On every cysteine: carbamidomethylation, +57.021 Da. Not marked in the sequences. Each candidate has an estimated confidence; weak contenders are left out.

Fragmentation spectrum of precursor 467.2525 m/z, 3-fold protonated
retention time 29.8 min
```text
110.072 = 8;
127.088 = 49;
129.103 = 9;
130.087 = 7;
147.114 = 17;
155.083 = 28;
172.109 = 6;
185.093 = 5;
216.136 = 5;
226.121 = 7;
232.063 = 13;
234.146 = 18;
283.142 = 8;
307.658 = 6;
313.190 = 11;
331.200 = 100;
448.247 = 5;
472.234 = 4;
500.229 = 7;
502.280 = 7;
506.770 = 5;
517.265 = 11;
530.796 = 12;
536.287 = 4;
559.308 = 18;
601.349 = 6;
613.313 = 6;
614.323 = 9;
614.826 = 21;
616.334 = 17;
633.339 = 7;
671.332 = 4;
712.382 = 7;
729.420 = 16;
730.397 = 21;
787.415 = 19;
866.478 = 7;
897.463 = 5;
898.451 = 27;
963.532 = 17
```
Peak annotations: 147.114 y(1) +K, 234.146 y(2) +S, 331.200 y(3) +P, 517.265 y(5) +AD, 616.334 y(6) +V, 729.420 y(7) +L, 866.478 y(8) +H, 963.532 y(9) +P, 530.796 y(10)^2+ +P, 559.308 y(11)^2+ +G, 448.247 y(13)^3+ +PQ, 155.083 b(2) +GP, 283.142 b(3) +Q, 671.332 b(7), 129.103 y(1)-H2O, 130.087 y(1)-NH3, 216.136 y(2)-H2O, 313.190 y(3)-H2O, 614.826 y(12)-NH3^2+, 127.088 a(2), 185.093 internal PS, 226.121 internal PQ, 633.339 internal PHLVAD, 110.072 imm H
Plausible peptides:
* GPQGPPHLVADPSK - secure
Molecular formula: C62H98N18O19; Error: +7.2 ppm; Observed mass: 1398.736 Da; Order not shown by the fragments: A10-D11

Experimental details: The sample analysed here came from Homo sapiens. Fragmented using HCD.